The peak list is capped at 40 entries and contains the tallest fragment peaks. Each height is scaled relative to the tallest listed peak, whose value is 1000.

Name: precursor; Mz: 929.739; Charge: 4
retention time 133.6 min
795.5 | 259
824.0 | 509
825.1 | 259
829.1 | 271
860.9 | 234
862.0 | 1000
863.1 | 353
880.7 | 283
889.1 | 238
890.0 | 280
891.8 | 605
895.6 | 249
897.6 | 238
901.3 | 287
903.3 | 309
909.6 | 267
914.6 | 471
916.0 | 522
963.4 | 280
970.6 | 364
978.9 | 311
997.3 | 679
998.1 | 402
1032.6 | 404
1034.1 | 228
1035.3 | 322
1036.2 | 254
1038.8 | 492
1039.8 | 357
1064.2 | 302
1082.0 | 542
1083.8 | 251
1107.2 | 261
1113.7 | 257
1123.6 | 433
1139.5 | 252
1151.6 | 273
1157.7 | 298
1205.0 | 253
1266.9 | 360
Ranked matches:
1) (+229.16)-VNEFLQVEGYSNIYAIGDC(+125.05)ADTK(+229.16)EPK(+229.16) [0.60]
Neutral mass: 3714.927 Da
Peaks accounted for: b13 2+ 862.0, b15 2+ 978.9, b17 2+ 1064.2, y6-H2O 1157.7, y11 2+ or y19-H2O 3+ 880.7, y9 2+ 795.5

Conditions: Sample organism: Mus musculus. Digestion enzyme: trypsin. Instrument: LTQ Orbitrap Velos; fragmentation: CID. Fragment m/z values are accurate only to about 0.5.